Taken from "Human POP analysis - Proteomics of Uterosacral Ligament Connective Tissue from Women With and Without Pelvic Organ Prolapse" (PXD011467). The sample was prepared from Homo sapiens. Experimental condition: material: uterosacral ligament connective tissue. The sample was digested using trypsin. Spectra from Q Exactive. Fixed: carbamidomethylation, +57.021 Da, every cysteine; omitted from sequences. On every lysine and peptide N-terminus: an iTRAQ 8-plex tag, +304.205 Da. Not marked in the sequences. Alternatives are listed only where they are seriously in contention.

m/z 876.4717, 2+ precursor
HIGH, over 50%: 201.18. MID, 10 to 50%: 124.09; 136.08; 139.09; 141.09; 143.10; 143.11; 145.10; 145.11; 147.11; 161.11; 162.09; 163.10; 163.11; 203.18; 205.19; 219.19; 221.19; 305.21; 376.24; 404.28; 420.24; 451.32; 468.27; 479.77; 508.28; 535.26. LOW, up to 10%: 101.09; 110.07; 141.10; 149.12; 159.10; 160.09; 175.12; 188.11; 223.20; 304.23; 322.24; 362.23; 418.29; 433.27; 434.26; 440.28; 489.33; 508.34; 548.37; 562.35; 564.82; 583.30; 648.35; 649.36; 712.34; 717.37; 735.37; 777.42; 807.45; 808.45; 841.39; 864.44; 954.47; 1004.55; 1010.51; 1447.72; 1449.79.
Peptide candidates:
1) DDLSFAGYQK	very strong
Theoretical neutral mass: 1750.9351 Da; Precursor error: -3.6 ppm; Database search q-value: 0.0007; From protein: Twinfilin-2 (TWF2, Q6IBS0); Species: Homo sapiens; Precursor neutral mass: 1750.929 Da; Stretches of unproven order: F5-G7, Y8-Q9
Annotated peaks:
136.08,imm. Y
305.21,whole tag
420.24,b(1)
451.32,y(1)
535.26,b(2)
562.35,y(2)-NH3
648.35,b(3)
717.37,b(4)-H2O
735.37,b(4)
864.44,b(5)-H2O
1010.51,b(7)